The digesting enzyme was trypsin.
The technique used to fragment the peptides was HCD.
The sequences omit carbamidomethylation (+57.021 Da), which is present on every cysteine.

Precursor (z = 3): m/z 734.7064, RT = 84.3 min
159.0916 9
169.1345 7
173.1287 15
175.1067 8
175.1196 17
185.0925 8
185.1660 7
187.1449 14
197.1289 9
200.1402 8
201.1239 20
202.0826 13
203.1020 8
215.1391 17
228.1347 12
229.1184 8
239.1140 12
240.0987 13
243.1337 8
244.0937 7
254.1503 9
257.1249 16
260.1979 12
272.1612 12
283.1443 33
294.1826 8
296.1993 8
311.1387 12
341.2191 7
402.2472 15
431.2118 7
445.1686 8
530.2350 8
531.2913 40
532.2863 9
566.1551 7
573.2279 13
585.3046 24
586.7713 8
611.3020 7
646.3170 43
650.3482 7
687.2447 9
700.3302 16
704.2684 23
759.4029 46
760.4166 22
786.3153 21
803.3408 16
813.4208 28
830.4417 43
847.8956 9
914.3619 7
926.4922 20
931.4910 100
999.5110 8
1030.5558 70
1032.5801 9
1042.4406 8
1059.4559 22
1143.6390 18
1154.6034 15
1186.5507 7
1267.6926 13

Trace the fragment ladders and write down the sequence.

For precursor m/z 734.7064 and charge 3+: neutral mass 2201.097 Da.

In the y series, reading runs from the C-terminus and begins at water plus a proton (19.018):
y1 175.1196: +156.1018 = R
y3 402.2472: +227.1276 = a gap that may be A + R, or L/I + N, or Q + V (this step gives no order)
y4 531.2913: +129.0441 = E
y5 646.3170: +115.0257 = D
y6 759.4029: +113.0859 = L/I
y7 830.4417: +71.0388 = A
y8 931.4910: +101.0493 = T
y9 1030.5558: +99.0648 = V
y10 1143.6390: +113.0832 = L/I
From the last y ion to the whole peptide (MH+): 1058.47 = a stretch that the mass alone does not identify

b series read N-terminus first; origin at a proton (1.007):
b2 202.0826: +201.0753 = a gap that may be N + S (this step gives no order)
b4 445.1686: +243.0860 = a gap that may be D + Q, or E + N, or G + W (this step gives no order)
b5 573.2279: +128.0593 = Q
b6 704.2684: +131.0405 = M
b7 803.3408: +99.0724 = V
b9 1059.4559: +256.1151 = possibly Q + Q

Together the steps give (201.0753 Da)(243.0860 Da)QMV(256.1151 Da)LVTALDE(227.1276 Da)R, with each open stretch written as its mass. L is written for L/I.

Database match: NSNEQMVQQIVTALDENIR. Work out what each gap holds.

- NS: calculated 201.075, observed 201.0753
- NE: calculated 243.086, observed 243.0860
- QQ: calculated 256.117, observed 256.1151
- NI: calculated 227.127, observed 227.1276
Whole peptide: calculated 2201.075 Da, measured 2201.097.

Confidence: very likely
Peaks accounted for: 173.1287 -> int. VT-CO; 175.1196 -> y1; 200.1402 -> int. VQ-CO; 201.1239 -> int. VT; 202.0826 -> b2; 228.1347 -> int. VQ; 229.1184 -> int. LD; 244.0937 -> int. NE; 254.1503 -> int. VTA-H2O; 257.1249 -> int. QQ; 272.1612 -> int. VTA; 341.2191 -> int. QIV; 402.2472 -> y3; 445.1686 -> b4; 531.2913 -> y4; 573.2279 -> b5; 646.3170 -> y5; 687.2447 -> b6-NH3; 704.2684 -> b6; 759.4029 -> y6; 786.3153 -> b7-NH3; 803.3408 -> b7; 830.4417 -> y7; 914.3619 -> b8-NH3; 931.4910 -> y8; 1030.5558 -> y9; 1059.4559 -> b9; 1143.6390 -> y10